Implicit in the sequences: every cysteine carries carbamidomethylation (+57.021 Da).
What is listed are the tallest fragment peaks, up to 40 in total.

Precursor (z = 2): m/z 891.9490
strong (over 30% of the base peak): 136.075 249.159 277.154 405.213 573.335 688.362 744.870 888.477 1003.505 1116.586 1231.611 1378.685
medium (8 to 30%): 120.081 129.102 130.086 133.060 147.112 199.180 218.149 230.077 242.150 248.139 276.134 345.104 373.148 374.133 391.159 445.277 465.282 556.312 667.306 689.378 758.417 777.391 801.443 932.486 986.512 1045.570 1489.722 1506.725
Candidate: YLQFDLDSLDQNLAK
Estimated confidence: tentative
Runners-up: YLQFDIDSLDQNLAK - tentative
Measured neutral mass: 1781.883 Da
Peak assignments (first sequence): 249.159 -> a2, 1378.685 -> y12, 1003.505 -> y9, 136.075 -> immonium Y, 1231.611 -> y11, 888.477 -> y8, 405.213 -> b3, 277.154 -> b2, 1116.586 -> y10, 744.870 -> y13-18^2, 688.362 -> y6, 573.335 -> y5, 242.150 -> internal-LQ, 218.149 -> y2, 445.277 -> y4, 801.443 -> y7, 1489.722 -> y13-17, 391.159 -> internal-QFD, 120.081 -> immonium F, 129.102 -> y1-18, 248.139 -> internal-QF-28, 276.134 -> internal-QF, 147.112 -> y1, 556.312 -> y5-17, 667.306 -> b5, 130.086 -> y1-17

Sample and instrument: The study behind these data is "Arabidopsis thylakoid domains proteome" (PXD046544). The specimen is from Arabidopsis thaliana. Sample details: strain: Col-0; genotype: wild type; material: thylakoid stroma lamellae fraction. Digestion protease: trypsin. Fragmentation was carried out by HCD, with Q Exactive as the instrument.